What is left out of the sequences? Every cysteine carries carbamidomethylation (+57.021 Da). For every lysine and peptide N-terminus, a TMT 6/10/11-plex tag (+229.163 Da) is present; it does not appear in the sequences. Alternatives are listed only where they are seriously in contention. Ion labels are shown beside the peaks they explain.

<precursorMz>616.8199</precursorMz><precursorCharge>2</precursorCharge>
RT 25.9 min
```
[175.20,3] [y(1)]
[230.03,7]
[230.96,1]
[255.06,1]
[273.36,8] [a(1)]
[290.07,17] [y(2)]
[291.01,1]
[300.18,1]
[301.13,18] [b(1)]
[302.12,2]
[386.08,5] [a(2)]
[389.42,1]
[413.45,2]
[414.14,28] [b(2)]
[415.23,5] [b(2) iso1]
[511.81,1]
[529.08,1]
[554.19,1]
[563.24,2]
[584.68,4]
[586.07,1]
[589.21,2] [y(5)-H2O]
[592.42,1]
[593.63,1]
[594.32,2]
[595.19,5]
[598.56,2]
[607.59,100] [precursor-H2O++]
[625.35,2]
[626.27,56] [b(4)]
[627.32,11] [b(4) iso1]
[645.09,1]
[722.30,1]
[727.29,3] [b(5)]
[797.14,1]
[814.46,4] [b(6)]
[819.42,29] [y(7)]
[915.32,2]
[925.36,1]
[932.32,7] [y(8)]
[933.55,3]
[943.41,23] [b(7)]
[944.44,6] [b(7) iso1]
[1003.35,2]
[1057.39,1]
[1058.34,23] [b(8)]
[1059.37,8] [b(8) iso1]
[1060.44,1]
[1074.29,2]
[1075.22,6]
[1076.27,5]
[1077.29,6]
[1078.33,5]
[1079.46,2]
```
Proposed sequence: ALPDTSEDR
Certainty: 99%
Modifications: only the fixed ones
Monoisotopic mass: 1231.6247 Da
Mass error: +0.4 ppm
Cleavages seen: 7 of 8
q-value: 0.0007
Source protein: Striatin (Strn, O55106)
Position in protein: 271-279
Measured neutral mass: 1231.625 Da
Order taken from the database: P3-D4

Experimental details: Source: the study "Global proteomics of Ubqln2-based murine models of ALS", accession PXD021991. The study covers Homo sapiens and Mus musculus. The sample: material: hippocampus; tmt channels: Ubqln2 knockout and wild type littermates mixed; method: TMT10-plex SPS-MS3, Orbitrap Fusion; fraction: 7. enzyme=trypsin. The fragmentation method was CID. Fragment tolerance: 0.5 m/z.